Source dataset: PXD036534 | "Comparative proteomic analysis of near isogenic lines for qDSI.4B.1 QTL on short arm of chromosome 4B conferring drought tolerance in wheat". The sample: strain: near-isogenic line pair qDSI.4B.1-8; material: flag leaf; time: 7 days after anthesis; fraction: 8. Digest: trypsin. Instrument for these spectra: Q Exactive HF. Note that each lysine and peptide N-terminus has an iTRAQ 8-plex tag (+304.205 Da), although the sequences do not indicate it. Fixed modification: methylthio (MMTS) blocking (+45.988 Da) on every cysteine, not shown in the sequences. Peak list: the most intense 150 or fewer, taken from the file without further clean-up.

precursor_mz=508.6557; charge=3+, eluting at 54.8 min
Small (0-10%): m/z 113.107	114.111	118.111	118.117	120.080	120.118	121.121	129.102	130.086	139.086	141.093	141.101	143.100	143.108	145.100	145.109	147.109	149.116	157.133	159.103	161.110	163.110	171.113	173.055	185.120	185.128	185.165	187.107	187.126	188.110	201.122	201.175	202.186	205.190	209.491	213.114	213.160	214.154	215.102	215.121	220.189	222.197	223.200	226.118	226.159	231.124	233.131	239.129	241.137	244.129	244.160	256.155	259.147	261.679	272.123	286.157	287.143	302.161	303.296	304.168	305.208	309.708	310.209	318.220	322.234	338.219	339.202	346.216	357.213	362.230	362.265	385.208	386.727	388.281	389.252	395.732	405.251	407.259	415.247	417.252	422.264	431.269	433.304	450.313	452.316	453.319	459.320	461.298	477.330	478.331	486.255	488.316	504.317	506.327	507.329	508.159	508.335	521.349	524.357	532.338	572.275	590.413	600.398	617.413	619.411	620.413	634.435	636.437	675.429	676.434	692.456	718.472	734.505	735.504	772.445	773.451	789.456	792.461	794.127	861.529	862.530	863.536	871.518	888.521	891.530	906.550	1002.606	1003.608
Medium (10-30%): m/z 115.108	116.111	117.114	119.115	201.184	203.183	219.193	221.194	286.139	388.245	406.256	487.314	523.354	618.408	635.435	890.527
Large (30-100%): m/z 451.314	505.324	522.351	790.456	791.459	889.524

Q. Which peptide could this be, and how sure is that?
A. TVLGDVLAK
Confidence: secure, 99%

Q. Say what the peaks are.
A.
- reporter, 113.107
- reporter, 114.111
- reporter, 115.108
- reporter, 116.111
- reporter, 117.114
- reporter, 118.111
- reporter, 118.117
- reporter, 119.115
- reporter, 120.118
- reporter, 121.121
- int(LA-CO), 157.133
- int(LG), 171.113
- int(GD), 173.055
- int(LA), 185.128
- int(VL-CO), 185.165
- int(DV-CO), 187.107
- int(DV-CO) 13C, 188.110
- int(VL), 213.160
- int(DV), 215.102
- y1++, 226.159
- y2++, 261.679
- int(GDV), 272.123
- int(LGD), 286.139
- int(LGD) 13C, 287.143
- cleaved tag, 305.208
- y3-NH3++, 309.708
- y3-NH3++ 13C, 310.209
- y3++, 318.220
- int(VLGD), 385.208
- b1+, 406.256
- b1+ 13C, 407.259
- y1-H2O+, 433.304
- y1+, 451.314
- y1+ 13C, 452.316
- y1+ 13C2, 453.319
- a2+, 477.330
- a2+ 13C, 478.331
- b2-H2O+, 487.314
- b2-H2O+ 13C, 488.316
- b2+, 505.324
- b2+ 13C, 506.327
- b2+ 13C2, 507.329
- y2+, 522.351
- y2+ 13C, 523.354
- y2+ 13C2, 524.357
- a3+, 590.413
- b3-H2O+, 600.398
- b3+, 618.408
- b3+ 13C, 619.411
- b3+ 13C2, 620.413
- y3+, 635.435
- y3+ 13C, 636.437
- b4+, 675.429
- b4+ 13C, 676.434
- y4+, 734.505
- y4+ 13C, 735.504
- b5-H2O+, 772.445
- b5-H2O+ 13C, 773.451
- b5+, 790.456
- b5+ 13C, 791.459
- b5+ 13C2, 792.461
- a6+, 861.529
- a6+ 13C, 862.530
- a6+ 13C2, 863.536
- b6-H2O+, 871.518
- b6+, 889.524
- b6+ 13C, 890.527
- b6+ 13C2, 891.530
- y6+, 906.550
- b7+, 1002.606
- b7+ 13C, 1003.608

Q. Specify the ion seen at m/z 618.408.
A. m/z 618.408: b3+, the first 3 residues (TVL), charge 1+.

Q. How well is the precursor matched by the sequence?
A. From the calculated m/z, 508.6587, an error of -6.0 ppm follows.

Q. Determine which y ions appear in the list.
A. y1, y2, y3, y4 and y6.